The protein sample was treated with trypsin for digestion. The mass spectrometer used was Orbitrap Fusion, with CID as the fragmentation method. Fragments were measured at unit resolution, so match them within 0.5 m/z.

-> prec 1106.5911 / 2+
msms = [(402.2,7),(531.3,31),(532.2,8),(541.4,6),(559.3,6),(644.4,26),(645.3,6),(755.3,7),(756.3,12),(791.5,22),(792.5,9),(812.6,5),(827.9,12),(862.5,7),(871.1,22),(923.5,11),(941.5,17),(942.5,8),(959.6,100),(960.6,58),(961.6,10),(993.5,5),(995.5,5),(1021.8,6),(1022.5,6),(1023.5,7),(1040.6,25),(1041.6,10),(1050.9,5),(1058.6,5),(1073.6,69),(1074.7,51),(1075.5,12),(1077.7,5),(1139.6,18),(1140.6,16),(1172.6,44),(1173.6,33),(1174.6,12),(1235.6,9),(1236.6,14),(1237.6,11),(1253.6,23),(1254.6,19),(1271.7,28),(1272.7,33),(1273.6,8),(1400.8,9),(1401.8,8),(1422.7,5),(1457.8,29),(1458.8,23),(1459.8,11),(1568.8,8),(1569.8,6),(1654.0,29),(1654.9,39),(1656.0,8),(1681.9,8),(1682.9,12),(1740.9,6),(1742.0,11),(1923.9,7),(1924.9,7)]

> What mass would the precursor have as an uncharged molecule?
The m/z less the proton mass (1.00728), all multiplied by 2, is 2211.168 Da.

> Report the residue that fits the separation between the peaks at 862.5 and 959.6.
Observed 97.1, residue mass 97.1, matched to proline (P).

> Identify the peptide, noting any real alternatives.
LGWDSPVGEVVNPAFIELGGR
Assignment confidence: 0.99
Other possibilities: -

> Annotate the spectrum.
959.6 y9, 1073.6 y10, 960.6 y9 M+1, 1074.7 y10 M+1, 1172.6 y11, 1173.6 y11 M+1, 531.3 y5, 1457.8 y14, 1654.0 y16, 1271.7 y12, 644.4 y6, 1040.6 b10, 1458.8 y14 M+1, 1253.6 b12, 791.5 y7, 871.1 y17(2+), 1254.6 b12 M+1, 1139.6 b11, 941.5 b9 or y9-18, 1140.6 b11 M+1, 1236.6 b12-17, 1237.6 b12-17 M+1, 923.5 b9-18, 1041.6 b10 M+1, 1235.6 b12-18, 1400.8 y13, 792.5 y7 M+1, 1681.9 b16, 1401.8 y13 M+1, 532.2 y5 M+1, 1568.8 b15, 1924.9 b18 M+1, 862.5 y8, 402.2 y4, 1923.9 b18, 1023.5 b10-17, 645.3 y6 M+1, 1022.5 b10-18, 559.3 b5, 1021.8 y19(2+), 1740.9 y17, 1569.8 b15 M+1, 541.4 b5-18, 812.6 b8

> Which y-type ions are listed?
y4, y5, y6, y7, y8, y9, y10, y11, y12, y13, y14, y16, y17 and y19.